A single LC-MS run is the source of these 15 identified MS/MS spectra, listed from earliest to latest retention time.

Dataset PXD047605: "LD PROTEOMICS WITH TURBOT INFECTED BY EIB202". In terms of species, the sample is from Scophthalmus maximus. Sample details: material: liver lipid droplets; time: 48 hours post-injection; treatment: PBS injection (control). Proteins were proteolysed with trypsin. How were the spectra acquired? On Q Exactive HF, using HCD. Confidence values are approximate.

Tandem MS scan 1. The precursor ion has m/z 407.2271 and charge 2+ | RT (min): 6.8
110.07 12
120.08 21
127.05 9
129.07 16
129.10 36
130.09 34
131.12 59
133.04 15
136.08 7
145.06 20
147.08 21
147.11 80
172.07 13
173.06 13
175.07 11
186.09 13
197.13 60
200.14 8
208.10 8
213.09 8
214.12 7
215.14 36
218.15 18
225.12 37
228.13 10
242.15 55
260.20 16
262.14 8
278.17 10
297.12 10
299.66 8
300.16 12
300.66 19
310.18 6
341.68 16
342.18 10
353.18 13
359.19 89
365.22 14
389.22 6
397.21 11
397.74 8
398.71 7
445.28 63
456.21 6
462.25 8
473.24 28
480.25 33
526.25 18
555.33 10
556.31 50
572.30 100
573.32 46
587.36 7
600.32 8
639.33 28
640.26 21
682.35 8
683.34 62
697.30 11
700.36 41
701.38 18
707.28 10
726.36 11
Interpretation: LQVNPDK, firm
Modified residues: none; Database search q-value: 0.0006
Peaks accounted for: [(129.10, "y1-18"), (130.09, "y1-17"), (147.11, "y1"), (225.12, "b2-17"), (242.15, "b2"), (262.14, "y2"), (341.68, "y6-18^2"), (342.18, "int. QVN"), (359.19, "y3"), (398.71, "precursor-17^2"), (456.21, "y4-17"), (473.24, "y4"), (572.30, "y5"), (682.35, "y6-18"), (683.34, "y6-17"), (700.36, "y6")]

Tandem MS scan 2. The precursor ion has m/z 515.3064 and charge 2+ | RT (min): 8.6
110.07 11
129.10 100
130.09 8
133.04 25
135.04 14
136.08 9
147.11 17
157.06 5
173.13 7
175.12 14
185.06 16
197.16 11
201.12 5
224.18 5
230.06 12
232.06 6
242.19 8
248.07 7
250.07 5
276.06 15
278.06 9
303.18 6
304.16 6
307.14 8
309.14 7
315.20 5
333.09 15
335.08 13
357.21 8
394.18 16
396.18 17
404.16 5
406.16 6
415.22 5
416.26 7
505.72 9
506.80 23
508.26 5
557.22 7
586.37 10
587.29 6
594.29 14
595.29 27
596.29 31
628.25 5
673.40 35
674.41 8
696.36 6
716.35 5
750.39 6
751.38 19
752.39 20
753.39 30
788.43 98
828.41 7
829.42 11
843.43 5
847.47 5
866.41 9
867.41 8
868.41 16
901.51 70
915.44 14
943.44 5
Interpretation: KLDSAVIQR, firm
Modified residues: none; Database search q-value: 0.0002
Peaks accounted for: [(175.12, "y1"), (224.18, "b2-18"), (242.19, "b2"), (303.18, "y2"), (357.21, "b3"), (416.26, "y3"), (506.80, "precursor-17^2"), (586.37, "y5"), (673.40, "y6"), (788.43, "y7"), (901.51, "y8")]

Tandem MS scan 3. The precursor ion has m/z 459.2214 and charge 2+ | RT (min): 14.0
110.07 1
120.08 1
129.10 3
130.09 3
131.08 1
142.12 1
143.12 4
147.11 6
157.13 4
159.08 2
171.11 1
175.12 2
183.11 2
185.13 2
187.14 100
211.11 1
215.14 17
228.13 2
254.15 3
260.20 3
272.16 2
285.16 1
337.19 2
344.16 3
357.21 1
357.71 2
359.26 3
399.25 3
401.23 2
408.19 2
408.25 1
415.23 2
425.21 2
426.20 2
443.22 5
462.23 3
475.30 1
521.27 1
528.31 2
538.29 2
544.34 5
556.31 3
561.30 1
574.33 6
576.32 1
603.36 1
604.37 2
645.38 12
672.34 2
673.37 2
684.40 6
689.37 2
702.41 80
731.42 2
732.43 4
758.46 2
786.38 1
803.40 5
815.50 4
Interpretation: EDPFNAPK, good
Modified residues: none; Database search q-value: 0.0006
Peaks accounted for: [(120.08, "Imm-F"), (129.10, "y1-18"), (130.09, "y1-17"), (147.11, "y1"), (337.19, "y6^2"), (576.32, "y5"), (673.37, "y6")]

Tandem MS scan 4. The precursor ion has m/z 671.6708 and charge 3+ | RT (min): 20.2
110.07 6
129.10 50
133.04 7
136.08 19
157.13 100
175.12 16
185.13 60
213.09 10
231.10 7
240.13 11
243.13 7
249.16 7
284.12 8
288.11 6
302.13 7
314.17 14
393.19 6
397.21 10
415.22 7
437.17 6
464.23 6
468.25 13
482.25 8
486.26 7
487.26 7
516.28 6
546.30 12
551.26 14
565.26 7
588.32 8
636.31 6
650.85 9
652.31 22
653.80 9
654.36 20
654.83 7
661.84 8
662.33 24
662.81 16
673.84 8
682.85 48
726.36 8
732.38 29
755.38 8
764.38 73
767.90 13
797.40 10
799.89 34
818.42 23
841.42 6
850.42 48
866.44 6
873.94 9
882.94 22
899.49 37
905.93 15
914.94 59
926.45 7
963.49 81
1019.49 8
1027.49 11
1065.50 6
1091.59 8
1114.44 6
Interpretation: ALETAYGSEKPTLTSAAM[Oxidation]R, firm
Modified residues: oxidation on M18; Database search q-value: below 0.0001
Peaks accounted for: [(136.08, "Imm-Y"), (157.13, "a2"), (175.12, "y1"), (185.13, "b2"), (213.09, "int. ET-18"), (231.10, "int. ET"), (243.13, "int. LE"), (284.12, "int. ETA-18"), (302.13, "int. ETA"), (314.17, "b3"), (393.19, "y3"), (397.21, "b4-18"), (415.22, "b4"), (437.17, "int. YGSE"), (464.23, "y4"), (468.25, "b5-18"), (482.25, "y9^2"), (486.26, "b5"), (487.26, "y5-64"), (546.30, "y10^2"), (551.26, "y5"), (650.85, "y13-64^2"), (652.31, "y6"), (673.84, "y13-18^2"), (682.85, "y13^2"), (732.38, "y14-64^2"), (755.38, "y14-18^2"), (764.38, "y14^2"), (767.90, "y15-64^2"), (799.89, "y15^2"), (818.42, "y16-64^2"), (841.42, "y16-18^2"), (850.42, "y16^2"), (866.44, "y8"), (882.94, "y17-64^2"), (899.49, "y9-64"), (905.93, "y17-18^2"), (914.94, "y17^2"), (963.49, "y9"), (1091.59, "y10")]

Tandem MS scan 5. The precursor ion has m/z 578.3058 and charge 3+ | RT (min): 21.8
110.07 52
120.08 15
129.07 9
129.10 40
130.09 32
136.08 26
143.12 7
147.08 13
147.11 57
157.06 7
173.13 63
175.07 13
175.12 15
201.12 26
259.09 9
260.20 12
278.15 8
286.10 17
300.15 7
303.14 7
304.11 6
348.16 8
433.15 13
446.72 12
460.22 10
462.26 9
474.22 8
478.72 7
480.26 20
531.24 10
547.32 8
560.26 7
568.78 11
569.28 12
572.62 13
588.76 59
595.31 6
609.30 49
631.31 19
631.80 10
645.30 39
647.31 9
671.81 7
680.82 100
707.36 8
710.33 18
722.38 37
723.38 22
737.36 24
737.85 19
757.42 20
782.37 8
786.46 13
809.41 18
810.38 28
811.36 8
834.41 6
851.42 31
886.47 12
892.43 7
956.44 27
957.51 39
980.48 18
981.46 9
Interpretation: YRPETYHNDIALIK, firm
Modified residues: none; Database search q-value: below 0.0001
Peaks accounted for: [(110.07, "Imm-H"), (129.10, "y1-18"), (130.09, "y1-17"), (136.08, "Imm-Y"), (147.11, "y1"), (260.20, "y2"), (300.15, "int. DIA"), (303.14, "b2-17"), (462.26, "y8^2"), (474.22, "b7^2"), (531.24, "b8^2"), (572.62, "precursor-17^3"), (588.76, "b9^2"), (645.30, "b10^2"), (647.31, "b5"), (671.81, "b11-18^2"), (680.82, "b11^2"), (707.36, "y12^2"), (737.36, "b12^2"), (782.37, "a6"), (786.46, "y7"), (810.38, "b6")]
Looks chimeric with: SSEEIESAFR/2 at m/z 577.77, with b2 175.07, y1 175.12, b3 304.11, b4 433.15, y4 480.26, y5 609.30, y6 722.38, y7 851.42

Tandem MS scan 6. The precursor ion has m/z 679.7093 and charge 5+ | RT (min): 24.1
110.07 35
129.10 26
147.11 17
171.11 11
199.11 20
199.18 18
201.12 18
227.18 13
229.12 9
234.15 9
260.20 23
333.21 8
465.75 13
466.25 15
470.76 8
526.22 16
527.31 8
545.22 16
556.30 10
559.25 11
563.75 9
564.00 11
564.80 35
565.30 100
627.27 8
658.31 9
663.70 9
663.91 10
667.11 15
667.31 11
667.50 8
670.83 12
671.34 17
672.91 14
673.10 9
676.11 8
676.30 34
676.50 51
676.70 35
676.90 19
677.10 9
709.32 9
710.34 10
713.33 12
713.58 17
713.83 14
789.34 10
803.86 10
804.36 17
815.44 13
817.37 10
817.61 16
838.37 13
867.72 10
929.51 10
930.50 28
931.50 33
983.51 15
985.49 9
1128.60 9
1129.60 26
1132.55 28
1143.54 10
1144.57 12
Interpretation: KDGEDLHEDVDHGEVLPNHDGTFQM[Oxidation]STDLK, good
Modified residues: oxidation on M25; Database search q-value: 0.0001
Peaks accounted for: [(110.07, "Imm-H"), (129.10, "y1-18"), (147.11, "y1"), (260.20, "y2"), (526.22, "b14^3"), (545.22, "b5"), (559.25, "b15^3"), (563.75, "y10-17^2"), (627.27, "b11^2"), (658.31, "b6"), (667.31, "b18^3"), (676.11, "precursor-18^5"), (676.30, "precursor-17^5"), (676.50, "precursor-17^5 13C"), (676.70, "precursor-17^5 13C2"), (676.90, "precursor-17^5 13C3"), (710.34, "y6"), (803.86, "y14^2"), (804.36, "y14^2 13C"), (838.37, "b15^2"), (1143.54, "y10")]

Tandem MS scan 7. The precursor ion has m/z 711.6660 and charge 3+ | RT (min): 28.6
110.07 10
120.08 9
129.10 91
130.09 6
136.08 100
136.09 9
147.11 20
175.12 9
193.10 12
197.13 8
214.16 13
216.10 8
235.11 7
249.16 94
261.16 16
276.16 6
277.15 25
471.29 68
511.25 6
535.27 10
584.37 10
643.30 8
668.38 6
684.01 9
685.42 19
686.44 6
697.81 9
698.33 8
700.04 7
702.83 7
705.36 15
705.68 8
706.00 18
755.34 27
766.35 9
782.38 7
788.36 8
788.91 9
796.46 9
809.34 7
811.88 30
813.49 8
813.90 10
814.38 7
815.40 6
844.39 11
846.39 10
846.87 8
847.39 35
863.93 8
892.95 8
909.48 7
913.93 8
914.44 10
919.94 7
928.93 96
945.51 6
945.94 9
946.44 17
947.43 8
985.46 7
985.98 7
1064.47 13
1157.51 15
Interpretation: YIYAIDSDKDDEGLTSAEK, firm
Modified residues: none; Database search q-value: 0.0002
Peaks accounted for: [(129.10, "y1-18"), (130.09, "y1-17"), (136.08, "Imm-Y"), (147.11, "y1"), (235.11, "int. YA"), (249.16, "a2"), (276.16, "y2"), (277.15, "b2"), (511.25, "b4"), (535.27, "y5"), (697.81, "y13^2"), (755.34, "y14^2"), (811.88, "y15^2"), (847.39, "y16^2"), (928.93, "y17^2"), (985.46, "y18^2"), (1064.47, "y10")]
Looks chimeric with: GYKPPDEGPSEYQTIPLNK/3 at m/z 711.69, with y2 261.16, y4 471.29, y5 584.37, y6 685.42, y7 813.49, b11 1157.51

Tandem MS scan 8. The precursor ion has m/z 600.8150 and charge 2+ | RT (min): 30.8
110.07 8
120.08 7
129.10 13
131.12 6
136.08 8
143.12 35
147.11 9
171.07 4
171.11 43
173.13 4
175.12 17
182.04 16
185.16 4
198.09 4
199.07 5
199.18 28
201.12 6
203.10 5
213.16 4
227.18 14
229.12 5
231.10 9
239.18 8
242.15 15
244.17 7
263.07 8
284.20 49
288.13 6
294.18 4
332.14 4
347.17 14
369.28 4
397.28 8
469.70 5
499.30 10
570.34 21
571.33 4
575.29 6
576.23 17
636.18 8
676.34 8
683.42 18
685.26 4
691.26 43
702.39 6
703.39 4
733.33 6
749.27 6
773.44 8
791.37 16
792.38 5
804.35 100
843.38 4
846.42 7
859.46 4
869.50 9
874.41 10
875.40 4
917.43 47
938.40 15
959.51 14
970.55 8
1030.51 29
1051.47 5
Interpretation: AVLILDNDGDR, firm
Modified residues: none; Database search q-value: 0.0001
Peaks accounted for: [(143.12, "a2"), (171.11, "b2"), (175.12, "y1"), (185.16, "int. VL-28"), (199.18, "int. LI-28"), (201.12, "int. LD-28"), (213.16, "int. VL"), (227.18, "int. LI"), (229.12, "int. LD"), (284.20, "b3"), (347.17, "y3"), (397.28, "b4"), (576.23, "y5"), (691.26, "y6"), (804.35, "y7"), (917.43, "y8"), (1030.51, "y9")]
Looks chimeric with: DM[Oxidation]EEDIIM[Oxidation]DTSGHFK/3 at m/z 600.59, with y1 147.11, b2 263.07, y2 294.18, y5 575.29, b5 636.18, y6 676.34, b6 749.27, y7 791.37, y8 938.40

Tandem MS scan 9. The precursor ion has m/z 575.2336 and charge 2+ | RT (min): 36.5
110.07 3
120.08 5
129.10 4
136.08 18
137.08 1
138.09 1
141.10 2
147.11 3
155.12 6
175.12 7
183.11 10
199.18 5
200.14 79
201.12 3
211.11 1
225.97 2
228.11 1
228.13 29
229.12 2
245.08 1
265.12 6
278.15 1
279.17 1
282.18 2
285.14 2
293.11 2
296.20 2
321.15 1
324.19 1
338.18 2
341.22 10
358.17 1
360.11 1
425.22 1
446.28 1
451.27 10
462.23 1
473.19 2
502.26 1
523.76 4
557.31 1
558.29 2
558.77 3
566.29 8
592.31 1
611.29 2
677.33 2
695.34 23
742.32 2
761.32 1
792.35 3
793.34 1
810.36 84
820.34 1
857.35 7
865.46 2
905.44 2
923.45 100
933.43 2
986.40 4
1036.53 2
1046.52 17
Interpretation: YEDMADFMK, good
Modified residues: none; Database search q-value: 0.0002
Peaks accounted for: [(120.08, "Imm-F"), (129.10, "y1-18"), (136.08, "Imm-Y"), (137.08, "Imm-Y 13C"), (147.11, "y1"), (265.12, "a2"), (278.15, "y2"), (293.11, "b2"), (425.22, "y3"), (611.29, "y5"), (742.32, "y6"), (857.35, "y7"), (986.40, "y8")]
Looks chimeric with: NLIDEDLYR/2 at m/z 575.79, with y1 175.12, b2 228.13, y2 338.18, b3 341.22, y3 451.27, y4 566.29, y5 695.34, y6 810.36, y7 923.45, y8 1036.53

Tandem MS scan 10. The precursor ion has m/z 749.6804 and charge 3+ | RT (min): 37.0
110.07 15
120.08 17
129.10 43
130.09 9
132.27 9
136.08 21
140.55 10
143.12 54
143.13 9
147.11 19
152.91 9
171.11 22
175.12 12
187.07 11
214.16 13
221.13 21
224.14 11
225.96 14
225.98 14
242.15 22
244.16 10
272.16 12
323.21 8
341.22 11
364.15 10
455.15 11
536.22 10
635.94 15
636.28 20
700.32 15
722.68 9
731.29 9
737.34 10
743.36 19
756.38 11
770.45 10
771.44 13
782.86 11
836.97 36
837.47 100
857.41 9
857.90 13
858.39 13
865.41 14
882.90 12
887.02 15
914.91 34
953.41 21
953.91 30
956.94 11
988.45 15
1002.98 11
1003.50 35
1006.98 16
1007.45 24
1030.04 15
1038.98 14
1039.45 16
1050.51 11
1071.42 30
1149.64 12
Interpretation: GITFDSGGISLKPSSSM[Oxidation]DEM[Oxidation]R, good
Modified residues: oxidation on M17 and oxidation on M20; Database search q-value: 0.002; Species: Scophthalmus maximus
Peaks accounted for: [(120.08, "Imm-F"), (143.12, "a2"), (171.11, "b2"), (175.12, "y1"), (244.16, "a3"), (272.16, "b3"), (364.15, "int. TFD"), (536.22, "y9^2"), (700.32, "y12^2"), (857.41, "y16^2"), (914.91, "y17^2"), (988.45, "y18^2"), (1038.98, "y19^2"), (1071.42, "y9")]

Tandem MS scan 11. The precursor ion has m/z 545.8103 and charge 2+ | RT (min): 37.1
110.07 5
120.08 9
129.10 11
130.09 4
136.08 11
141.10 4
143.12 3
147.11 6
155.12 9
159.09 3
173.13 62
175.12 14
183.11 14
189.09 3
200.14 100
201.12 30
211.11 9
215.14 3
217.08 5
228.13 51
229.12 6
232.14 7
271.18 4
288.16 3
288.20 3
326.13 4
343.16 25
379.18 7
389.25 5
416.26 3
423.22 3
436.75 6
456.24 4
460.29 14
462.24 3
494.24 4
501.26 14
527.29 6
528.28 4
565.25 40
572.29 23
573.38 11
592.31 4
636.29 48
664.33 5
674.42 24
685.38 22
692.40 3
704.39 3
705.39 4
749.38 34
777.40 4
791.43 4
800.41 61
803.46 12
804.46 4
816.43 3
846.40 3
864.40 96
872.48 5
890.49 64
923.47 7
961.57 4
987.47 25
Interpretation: SLSETLATLR, firm
Modified residues: none; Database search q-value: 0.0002
Peaks accounted for: [(173.13, "a2"), (175.12, "y1"), (183.11, "b2-18"), (201.12, "b2"), (271.18, "y2-17"), (288.16, "b3"), (288.20, "y2"), (389.25, "y3"), (436.75, "y8-18^2"), (460.29, "y4"), (674.42, "y6"), (803.46, "y7"), (872.48, "y8-18"), (890.49, "y8")]
Looks chimeric with: NLDLAWM[Oxidation]GR/2 at m/z 546.27, with b2 228.13, y2 232.14, b3 343.16, y3 379.18, b4 456.24, y4 565.25, y5 636.29, y6 749.38, y7 864.40

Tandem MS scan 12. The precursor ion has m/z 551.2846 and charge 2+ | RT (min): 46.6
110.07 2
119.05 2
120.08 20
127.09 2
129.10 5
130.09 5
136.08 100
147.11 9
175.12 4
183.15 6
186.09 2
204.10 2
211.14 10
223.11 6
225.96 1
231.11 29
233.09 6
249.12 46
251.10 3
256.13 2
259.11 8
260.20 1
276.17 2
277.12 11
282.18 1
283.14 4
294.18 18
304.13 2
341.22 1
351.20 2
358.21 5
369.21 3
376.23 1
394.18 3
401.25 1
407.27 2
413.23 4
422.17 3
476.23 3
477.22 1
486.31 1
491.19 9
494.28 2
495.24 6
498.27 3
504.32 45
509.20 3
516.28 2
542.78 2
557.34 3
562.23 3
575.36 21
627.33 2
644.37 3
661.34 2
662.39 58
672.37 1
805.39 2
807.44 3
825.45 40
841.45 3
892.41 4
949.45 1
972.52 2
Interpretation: EFYSAPLFK, firm
Modified residues: none; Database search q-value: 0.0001
Peaks accounted for: [(120.08, "Imm-F"), (129.10, "y1-18"), (130.09, "y1-17"), (136.08, "Imm-Y"), (147.11, "y1"), (183.15, "int. PL-28"), (211.14, "int. PL"), (223.11, "int. YS-28"), (233.09, "int. YS-18"), (249.12, "a2"), (251.10, "int. YS"), (256.13, "int. SAP"), (259.11, "b2-18"), (276.17, "y2-18"), (277.12, "b2"), (282.18, "int. APL"), (294.18, "y2"), (358.21, "int. PLF"), (369.21, "int. SAPL"), (407.27, "y3"), (413.23, "y7^2"), (422.17, "b3-18"), (486.31, "y4-18"), (504.32, "y4"), (509.20, "b4-18"), (575.36, "y5"), (662.39, "y6"), (807.44, "y7-18"), (825.45, "y7"), (972.52, "y8")]

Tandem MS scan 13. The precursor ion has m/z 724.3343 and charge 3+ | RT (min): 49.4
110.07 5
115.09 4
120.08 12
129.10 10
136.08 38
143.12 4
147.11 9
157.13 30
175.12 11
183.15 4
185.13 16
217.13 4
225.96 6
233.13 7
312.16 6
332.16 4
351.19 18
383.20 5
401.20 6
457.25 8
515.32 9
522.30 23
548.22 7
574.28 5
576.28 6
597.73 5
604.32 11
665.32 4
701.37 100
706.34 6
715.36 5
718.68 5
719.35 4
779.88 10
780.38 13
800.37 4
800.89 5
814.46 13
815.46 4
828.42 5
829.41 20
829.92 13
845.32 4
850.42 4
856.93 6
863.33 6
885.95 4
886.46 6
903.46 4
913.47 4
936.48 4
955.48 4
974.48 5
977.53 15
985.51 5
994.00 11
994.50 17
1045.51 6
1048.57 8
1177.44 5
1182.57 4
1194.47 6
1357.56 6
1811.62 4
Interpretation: ENKDNM[Oxidation]DPYAYLPFGAGPR, good
Modified residues: oxidation on M6; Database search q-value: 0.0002
Peaks accounted for: [(120.08, "Imm-F"), (136.08, "Imm-Y"), (175.12, "y1"), (332.16, "int. PYA"), (351.19, "y7^2"), (383.20, "y4-17"), (457.25, "y5"), (597.73, "b10^2"), (604.32, "y6"), (701.37, "y7"), (814.46, "y8"), (845.32, "b7-18"), (863.33, "b7"), (977.53, "y9"), (1048.57, "y10"), (1177.44, "b10-17"), (1194.47, "b10"), (1357.56, "b11")]

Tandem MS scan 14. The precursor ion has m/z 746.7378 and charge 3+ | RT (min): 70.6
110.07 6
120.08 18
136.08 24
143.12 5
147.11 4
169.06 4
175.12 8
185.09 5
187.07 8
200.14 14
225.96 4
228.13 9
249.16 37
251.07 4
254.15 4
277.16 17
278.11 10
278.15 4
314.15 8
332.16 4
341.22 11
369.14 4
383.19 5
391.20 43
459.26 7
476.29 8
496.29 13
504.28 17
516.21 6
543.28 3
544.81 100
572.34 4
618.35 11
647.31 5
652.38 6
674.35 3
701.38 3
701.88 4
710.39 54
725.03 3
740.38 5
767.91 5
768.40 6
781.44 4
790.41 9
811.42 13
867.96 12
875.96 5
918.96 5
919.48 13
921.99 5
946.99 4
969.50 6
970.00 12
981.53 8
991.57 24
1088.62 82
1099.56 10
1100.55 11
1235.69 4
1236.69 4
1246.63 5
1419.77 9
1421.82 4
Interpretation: LYNLLSDPSFPPLEHNIIR, firm
Modified residues: none; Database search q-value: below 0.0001; Species: Scophthalmus maximus
Peaks accounted for: [(110.07, "Imm-H"), (120.08, "Imm-F"), (136.08, "Imm-Y"), (175.12, "y1"), (185.09, "int. PS"), (200.14, "int. NL-28"), (228.13, "int. NL"), (249.16, "a2"), (277.16, "b2"), (278.11, "int. YN"), (314.15, "int. PSF-18"), (332.16, "int. PSF"), (341.22, "int. NLL"), (391.20, "b3"), (476.29, "a4"), (496.29, "y8^2"), (504.28, "b4"), (544.81, "y9^2"), (618.35, "y10^2"), (652.38, "y5"), (701.38, "y12-18^2"), (701.88, "y12-17^2"), (710.39, "y12^2"), (767.91, "y13^2"), (768.40, "y13^2 13C"), (781.44, "y6"), (811.42, "y14^2"), (867.96, "y15^2"), (981.53, "y17^2"), (991.57, "y8"), (1088.62, "y9"), (1235.69, "y10"), (1236.69, "y10 13C"), (1419.77, "y12")]

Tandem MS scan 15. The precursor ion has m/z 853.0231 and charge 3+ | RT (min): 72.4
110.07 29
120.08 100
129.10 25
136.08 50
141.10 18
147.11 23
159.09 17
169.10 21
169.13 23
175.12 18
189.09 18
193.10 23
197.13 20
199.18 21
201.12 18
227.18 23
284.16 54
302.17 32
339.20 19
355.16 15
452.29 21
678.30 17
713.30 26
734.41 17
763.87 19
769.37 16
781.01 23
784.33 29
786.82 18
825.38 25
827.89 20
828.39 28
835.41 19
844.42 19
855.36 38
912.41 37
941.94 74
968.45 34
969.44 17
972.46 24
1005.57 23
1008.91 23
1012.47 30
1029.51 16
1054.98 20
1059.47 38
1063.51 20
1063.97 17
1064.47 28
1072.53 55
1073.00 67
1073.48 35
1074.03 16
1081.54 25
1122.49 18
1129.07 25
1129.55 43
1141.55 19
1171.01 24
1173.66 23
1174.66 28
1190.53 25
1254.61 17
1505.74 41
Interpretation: SADDSC[Carbamidomethyl]NQLTQFMFSFC[Carbamidomethyl]QQSR, good
Modified residues: carbamidomethylation on C6 and carbamidomethylation on C17; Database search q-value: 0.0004
Peaks accounted for: [(120.08, "Imm-F"), (175.12, "y1"), (678.30, "y5"), (825.38, "y6"), (912.41, "y7"), (1059.47, "y8"), (1190.53, "y9")]
Looks chimeric with: STILSLDWHPNNVLLAAGSC[Carbamidomethyl]DFK/3 at m/z 853.43, with y1 147.11, b2 189.09, b3 302.17, y6 713.30, y9 968.45, y10 1081.54, y14 1505.74